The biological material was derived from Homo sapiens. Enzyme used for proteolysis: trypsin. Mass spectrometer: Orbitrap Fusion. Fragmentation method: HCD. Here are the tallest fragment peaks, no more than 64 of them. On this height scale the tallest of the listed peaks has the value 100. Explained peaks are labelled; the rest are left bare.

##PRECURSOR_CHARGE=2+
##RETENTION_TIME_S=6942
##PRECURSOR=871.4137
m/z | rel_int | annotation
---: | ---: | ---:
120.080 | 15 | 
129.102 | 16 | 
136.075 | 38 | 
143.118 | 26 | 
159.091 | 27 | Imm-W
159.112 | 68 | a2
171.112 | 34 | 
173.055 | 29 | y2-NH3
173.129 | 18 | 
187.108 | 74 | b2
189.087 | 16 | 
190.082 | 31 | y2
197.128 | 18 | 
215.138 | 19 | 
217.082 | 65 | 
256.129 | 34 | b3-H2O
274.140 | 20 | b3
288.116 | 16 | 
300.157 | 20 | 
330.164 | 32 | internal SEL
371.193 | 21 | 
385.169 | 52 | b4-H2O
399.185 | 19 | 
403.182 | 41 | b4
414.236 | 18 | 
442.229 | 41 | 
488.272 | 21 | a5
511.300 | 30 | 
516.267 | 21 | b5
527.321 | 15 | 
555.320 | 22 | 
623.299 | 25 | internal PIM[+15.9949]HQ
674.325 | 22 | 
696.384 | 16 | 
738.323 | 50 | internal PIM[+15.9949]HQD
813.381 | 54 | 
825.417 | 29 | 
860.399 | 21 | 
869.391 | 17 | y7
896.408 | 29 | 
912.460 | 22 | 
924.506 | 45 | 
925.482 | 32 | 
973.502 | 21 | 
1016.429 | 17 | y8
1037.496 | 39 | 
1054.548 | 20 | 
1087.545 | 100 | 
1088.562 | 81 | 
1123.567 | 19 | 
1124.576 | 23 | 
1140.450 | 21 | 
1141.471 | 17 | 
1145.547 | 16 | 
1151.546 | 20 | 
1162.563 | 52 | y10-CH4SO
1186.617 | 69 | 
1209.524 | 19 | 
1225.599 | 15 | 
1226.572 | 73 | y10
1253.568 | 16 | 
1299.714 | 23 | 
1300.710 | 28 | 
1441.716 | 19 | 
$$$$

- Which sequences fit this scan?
  - SVSELPIM[+15.9949]HQDWLNG	99%

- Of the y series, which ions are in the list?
  y2, y7, y8 and y10.